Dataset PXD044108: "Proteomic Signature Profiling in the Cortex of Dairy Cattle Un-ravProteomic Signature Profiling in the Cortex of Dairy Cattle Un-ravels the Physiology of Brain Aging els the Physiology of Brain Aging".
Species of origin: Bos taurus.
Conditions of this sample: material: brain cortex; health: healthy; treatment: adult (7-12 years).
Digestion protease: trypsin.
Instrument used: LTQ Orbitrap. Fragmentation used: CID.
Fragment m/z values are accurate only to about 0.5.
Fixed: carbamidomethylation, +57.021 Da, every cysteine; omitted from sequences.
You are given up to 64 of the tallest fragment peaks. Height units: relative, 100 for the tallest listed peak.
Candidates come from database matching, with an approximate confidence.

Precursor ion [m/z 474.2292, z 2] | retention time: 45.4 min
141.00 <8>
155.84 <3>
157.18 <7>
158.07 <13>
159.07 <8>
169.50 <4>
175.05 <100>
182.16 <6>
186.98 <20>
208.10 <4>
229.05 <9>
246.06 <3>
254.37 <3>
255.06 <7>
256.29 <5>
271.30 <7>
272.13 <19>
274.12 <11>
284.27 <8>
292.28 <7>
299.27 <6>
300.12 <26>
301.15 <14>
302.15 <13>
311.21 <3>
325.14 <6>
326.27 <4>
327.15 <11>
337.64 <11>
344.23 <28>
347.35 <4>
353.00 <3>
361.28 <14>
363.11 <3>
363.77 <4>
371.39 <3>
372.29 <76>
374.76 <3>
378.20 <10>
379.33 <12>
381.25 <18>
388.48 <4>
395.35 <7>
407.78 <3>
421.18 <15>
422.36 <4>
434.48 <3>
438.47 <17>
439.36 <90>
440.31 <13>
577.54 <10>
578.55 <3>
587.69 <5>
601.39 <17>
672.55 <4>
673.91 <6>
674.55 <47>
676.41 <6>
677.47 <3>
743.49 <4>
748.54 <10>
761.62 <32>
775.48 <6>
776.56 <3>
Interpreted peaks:
372.29	y7-H2O++
674.55	y6
761.62	y7
186.98	b2
381.25	y7++
601.39	b6
274.12	b3
577.54	y5
347.35	y3
672.55	b7
743.49	y7-H2O
578.55	y5 isotope
371.39	b4
Candidate sequences:
* DASPVMAEK | probable, 90%
PTMs: none
Formula: C39H66N10O15S
Monoisotopic mass: 946.4430 Da
Precursor mass error: +0.9 ppm
Explained intensity: 30%
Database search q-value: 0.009
Protein's organism: Bos taurus
Measured neutral mass: 946.444 Da
Order taken from the database: D1-A2, V5-M6, E8-K9